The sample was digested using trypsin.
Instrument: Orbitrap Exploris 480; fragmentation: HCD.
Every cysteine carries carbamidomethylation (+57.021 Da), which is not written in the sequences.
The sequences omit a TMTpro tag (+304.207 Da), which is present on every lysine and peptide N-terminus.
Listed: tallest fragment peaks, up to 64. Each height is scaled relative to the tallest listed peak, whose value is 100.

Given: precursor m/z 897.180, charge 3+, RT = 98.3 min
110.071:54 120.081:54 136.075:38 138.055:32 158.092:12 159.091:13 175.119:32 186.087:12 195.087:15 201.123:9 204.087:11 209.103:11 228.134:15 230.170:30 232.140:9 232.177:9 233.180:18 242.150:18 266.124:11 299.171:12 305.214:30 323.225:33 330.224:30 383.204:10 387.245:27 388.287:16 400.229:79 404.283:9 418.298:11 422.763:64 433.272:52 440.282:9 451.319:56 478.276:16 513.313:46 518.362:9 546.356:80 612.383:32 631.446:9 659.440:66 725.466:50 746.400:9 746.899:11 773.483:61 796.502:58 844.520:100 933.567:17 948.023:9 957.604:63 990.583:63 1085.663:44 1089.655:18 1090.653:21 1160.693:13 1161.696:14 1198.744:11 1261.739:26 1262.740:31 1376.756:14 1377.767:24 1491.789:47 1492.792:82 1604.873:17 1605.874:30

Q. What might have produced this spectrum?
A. QLINALQIN(+0.98)N(+0.98)TAVGHALVLPAGR [99%]

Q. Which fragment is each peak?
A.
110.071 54 H immonium
120.081 54 ?
136.075 38 ?
138.055 32 ?
158.092 12 y1-17
159.091 13 ?
175.119 32 y1
186.087 12 int. NA
195.087 15 int. GH
201.123 9 ?
204.087 11 ?
209.103 11 int. HA
228.134 15 int. IN
230.170 30 ?
232.140 9 y2
232.177 9 ?
233.180 18 ?
242.150 18 int. LQ
266.124 11 int. GHA
299.171 12 int. INA
305.214 30 whole tag
323.225 33 ?
330.224 30 ?
383.204 10 y4-17
387.245 27 ?
388.287 16 ?
400.229 79 y4
404.283 9 ?
418.298 11 ?
422.763 64 ?
433.272 52 b1
440.282 9 ?
451.319 56 ?
478.276 16 ?
513.313 46 y5
518.362 9 a2
546.356 80 b2
612.383 32 y6
631.446 9 a3
659.440 66 b3
725.466 50 y7
746.400 9 y15^2
746.899 11 y15^2 M+1
773.483 61 b4
796.502 58 y8
844.520 100 b5
933.567 17 y9
948.023 9 ?
957.604 63 b6
990.583 63 y10
1085.663 44 b7
1089.655 18 y11
1090.653 21 y11 M+1
1160.693 13 y12
1161.696 14 y12 M+1
1198.744 11 b8
1261.739 26 y13
1262.740 31 y13 M+1
1376.756 14 y14
1377.767 24 ?
1491.789 47 y15
1492.792 82 y15 M+1
1604.873 17 y16
1605.874 30 y16 M+1

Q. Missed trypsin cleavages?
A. No missed cleavages.

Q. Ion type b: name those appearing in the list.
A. b1, b2, b3, b4, b5, b6, b7 and b8.

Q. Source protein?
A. Collagen alpha-3(VI) chain (COL6A3, P12111), residues 2550 to 2572.

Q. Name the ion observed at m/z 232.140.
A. m/z 232.140 = y2; the last 2 residues (GR), charge 1+.